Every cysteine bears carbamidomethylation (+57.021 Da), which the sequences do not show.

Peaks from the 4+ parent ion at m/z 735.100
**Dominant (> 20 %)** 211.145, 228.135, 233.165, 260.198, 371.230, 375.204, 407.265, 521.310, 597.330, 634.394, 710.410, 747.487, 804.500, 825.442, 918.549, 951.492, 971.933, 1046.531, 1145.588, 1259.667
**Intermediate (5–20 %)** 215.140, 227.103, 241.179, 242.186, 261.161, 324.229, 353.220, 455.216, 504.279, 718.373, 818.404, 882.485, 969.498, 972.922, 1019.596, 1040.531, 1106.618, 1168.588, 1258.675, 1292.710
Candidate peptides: unknown
Observed mass: 2936.371 Da

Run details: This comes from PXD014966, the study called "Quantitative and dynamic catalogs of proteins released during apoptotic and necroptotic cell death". Biological source: Homo sapiens. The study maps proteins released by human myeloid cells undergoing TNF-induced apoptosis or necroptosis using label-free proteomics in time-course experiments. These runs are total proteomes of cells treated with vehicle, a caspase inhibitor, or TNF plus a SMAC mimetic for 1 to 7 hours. Recorded for this sample: time: 1 h; method: label-free. Digest: trypsin. The peptide ions were fragmented by HCD.